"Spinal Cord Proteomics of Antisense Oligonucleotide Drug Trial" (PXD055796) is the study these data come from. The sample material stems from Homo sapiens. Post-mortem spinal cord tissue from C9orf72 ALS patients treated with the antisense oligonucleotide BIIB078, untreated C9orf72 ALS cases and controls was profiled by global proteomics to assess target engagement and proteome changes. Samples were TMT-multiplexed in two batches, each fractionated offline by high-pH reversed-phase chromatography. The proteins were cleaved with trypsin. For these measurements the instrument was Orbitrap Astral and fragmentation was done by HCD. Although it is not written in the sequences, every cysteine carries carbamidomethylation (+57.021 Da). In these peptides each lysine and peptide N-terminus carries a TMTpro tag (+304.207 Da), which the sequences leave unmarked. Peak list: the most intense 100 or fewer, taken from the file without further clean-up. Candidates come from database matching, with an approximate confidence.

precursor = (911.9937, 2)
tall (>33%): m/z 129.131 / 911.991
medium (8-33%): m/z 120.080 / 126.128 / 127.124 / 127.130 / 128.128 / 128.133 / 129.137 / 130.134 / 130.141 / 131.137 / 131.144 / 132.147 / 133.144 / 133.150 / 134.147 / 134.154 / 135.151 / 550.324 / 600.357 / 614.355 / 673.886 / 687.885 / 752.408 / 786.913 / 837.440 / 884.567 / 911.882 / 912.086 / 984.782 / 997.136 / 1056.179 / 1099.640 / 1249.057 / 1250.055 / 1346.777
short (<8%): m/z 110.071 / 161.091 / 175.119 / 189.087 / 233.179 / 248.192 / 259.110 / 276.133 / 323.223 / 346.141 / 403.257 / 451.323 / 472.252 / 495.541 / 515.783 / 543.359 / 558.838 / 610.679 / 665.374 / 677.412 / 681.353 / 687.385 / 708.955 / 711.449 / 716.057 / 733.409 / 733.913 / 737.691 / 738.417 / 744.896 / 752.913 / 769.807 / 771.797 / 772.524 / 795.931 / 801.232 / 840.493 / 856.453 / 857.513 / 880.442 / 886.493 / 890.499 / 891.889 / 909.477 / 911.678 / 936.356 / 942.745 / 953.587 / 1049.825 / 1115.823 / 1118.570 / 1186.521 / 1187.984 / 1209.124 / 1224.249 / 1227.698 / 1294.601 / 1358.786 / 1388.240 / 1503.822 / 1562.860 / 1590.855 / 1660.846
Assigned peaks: b5 at 857.513; b7 +LE at 1099.640; b7²⁺ at 550.324; b8 +Q at 1227.698; b8²⁺ at 614.355; b9²⁺ +F at 687.885; b10 +E at 1503.822; b10²⁺ at 752.408; b11 +S at 1590.855; b11²⁺ at 795.931; b2-NH3 at 543.359; b4-NH3 at 711.449; b5-NH3 at 840.493; b11-H2O²⁺ at 786.913; b12-H2O²⁺ at 837.440; prec²⁺ at 911.991; Imm-F at 120.080; tag reporter at 126.128; tag reporter at 127.124; tag reporter at 127.130; tag reporter at 128.128; tag reporter at 128.133; tag reporter at 129.131; tag reporter at 129.137; tag reporter at 130.134; tag reporter at 130.141; tag reporter at 131.137; tag reporter at 131.144; tag reporter at 132.147; tag reporter at 133.144; tag reporter at 133.150; tag reporter at 134.147; tag reporter at 134.154; tag reporter at 135.151; b10²⁺ 13C at 752.913
Peptide matches: {"VRPAELEQFESTI": 0.99}
Mods: only the fixed ones; Molecular formula: C75[13C]7H132N18[15N]2O26; Calculated mass: 1821.9797 Da; Mass error: -3.8 ppm; Share of listed intensity explained: 59%; Bond coverage: 6 of 12; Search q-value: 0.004; From protein: Band 4.1-like protein 2 (EPB41L2, O43491); Species: Homo sapiens; Cleavage: one end was not made by the enzyme